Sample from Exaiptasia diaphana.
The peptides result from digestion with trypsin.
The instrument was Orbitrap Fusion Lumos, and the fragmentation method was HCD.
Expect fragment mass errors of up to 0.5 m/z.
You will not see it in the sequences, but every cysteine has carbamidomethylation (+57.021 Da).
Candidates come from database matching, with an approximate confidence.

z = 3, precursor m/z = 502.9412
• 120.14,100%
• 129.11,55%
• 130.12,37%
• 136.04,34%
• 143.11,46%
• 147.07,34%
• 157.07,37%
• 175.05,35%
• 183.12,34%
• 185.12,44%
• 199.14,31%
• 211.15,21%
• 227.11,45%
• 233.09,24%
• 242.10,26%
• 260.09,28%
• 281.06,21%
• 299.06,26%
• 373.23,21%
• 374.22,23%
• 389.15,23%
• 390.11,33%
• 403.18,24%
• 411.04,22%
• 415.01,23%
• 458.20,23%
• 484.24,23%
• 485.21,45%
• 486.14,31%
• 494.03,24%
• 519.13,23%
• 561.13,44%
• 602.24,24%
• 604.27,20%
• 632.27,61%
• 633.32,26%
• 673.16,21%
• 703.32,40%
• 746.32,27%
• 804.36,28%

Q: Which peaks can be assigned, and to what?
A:
  147.07 y1 +K
  260.09 y2 +L
  373.23 y3 +L
  561.13 y5 +TS
  281.06 y5^2
  632.27 y6 +A
  185.12 b2 +LA
  411.04 b4 +PE
  242.10 y2-18
  458.20 y9-18^2
  604.27 y11-18^2
  157.07 a2
  403.18 y8^2 or b7^2
  703.32 y7 or b6
  804.36 y8 or b7
  136.04 imm Y
  633.32 y6 13C

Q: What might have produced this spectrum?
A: LAPEYETAATSLLK
Estimated confidence: very strong

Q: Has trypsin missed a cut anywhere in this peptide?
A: No, none.

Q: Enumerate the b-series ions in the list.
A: b2 and b4.

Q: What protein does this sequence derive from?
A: Protein disulfide-isomerase (A0A913YKW8), residues 891 to 904.

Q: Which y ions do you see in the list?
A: y1, y2, y3, y5 and y6.